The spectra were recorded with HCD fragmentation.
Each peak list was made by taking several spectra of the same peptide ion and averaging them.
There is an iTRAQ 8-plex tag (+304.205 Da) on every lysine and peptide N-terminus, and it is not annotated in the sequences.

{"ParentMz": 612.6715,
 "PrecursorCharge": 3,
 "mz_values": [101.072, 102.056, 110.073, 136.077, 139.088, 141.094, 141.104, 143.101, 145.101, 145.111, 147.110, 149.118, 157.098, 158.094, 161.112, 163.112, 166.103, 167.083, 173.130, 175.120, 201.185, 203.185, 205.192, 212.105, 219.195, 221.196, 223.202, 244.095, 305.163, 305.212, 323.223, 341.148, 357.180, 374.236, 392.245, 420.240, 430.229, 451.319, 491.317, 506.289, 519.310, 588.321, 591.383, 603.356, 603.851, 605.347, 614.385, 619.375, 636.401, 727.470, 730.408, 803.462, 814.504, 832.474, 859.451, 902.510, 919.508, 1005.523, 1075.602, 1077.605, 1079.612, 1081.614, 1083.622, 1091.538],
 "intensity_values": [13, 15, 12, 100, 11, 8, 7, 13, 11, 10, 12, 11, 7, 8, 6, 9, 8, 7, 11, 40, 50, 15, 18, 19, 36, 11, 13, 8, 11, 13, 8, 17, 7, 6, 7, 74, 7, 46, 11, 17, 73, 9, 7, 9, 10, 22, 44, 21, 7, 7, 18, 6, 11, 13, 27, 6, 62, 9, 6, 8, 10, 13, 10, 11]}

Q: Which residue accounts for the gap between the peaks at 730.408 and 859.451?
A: The difference is 129.043, which corresponds to glutamate (E), residue mass 129.043.

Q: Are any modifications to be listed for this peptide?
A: No, none.

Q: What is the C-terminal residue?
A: Lysine [K].

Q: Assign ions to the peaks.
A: 102.056 is imm E; 136.077 is imm Y; 305.212 is tag ion; 341.148 is int. PNE; 392.245 is a1; 420.240 is b1; 451.319 is y1; 491.317 is a2; 519.310 is b2; 614.385 is y2; 727.470 is y3; 730.408 is b4; 814.504 is y4; 859.451 is b5; 1091.538 is b7-H2O

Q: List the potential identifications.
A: DVPNEYSIYK [confident]

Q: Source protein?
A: D-alanyl-D-alanine carboxypeptidase DacA (dacA, P0AEB2), residues 204 to 213.

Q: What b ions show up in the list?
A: b1, b2, b4 and b5.

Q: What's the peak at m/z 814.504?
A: m/z 814.504 represents y4, namely the last 4 residues (SIYK), charge 1+.